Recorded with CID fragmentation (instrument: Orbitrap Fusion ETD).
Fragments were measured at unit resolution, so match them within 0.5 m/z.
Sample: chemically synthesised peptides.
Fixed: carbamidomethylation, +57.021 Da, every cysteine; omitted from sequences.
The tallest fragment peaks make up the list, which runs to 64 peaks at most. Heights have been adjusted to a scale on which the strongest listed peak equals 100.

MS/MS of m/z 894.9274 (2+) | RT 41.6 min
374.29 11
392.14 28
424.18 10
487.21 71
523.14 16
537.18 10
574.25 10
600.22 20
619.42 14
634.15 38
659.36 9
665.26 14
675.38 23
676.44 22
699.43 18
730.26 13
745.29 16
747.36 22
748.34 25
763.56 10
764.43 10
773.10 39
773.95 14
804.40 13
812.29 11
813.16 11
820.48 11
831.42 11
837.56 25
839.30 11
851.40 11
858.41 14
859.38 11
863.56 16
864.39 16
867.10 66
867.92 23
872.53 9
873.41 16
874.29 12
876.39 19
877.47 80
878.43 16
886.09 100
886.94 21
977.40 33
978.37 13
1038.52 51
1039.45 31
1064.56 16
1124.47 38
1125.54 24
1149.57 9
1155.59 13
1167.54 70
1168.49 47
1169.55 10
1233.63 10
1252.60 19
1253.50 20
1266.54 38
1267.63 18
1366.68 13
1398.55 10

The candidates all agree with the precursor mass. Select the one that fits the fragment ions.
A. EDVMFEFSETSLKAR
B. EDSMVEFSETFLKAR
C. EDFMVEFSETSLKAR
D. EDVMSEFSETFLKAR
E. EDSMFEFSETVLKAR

C: EDFMVEFSETSLKAR.

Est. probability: 0.99
Explained peaks:
886.09  parent-18^2+
487.21  y4
1167.54  y10
1038.52  y9
1168.49  y10 iso1
773.10  y13^2+
1266.54  y11
634.15  y11^2+
1039.45  y9 iso1
392.14  b3
675.38  y6
699.43  y12^2+
1267.63  y11 iso1
873.41  y8-18
523.14  b4
804.40  y7
874.29  y8-18 iso1
374.29  y3
574.25  y5
1149.57  y10-18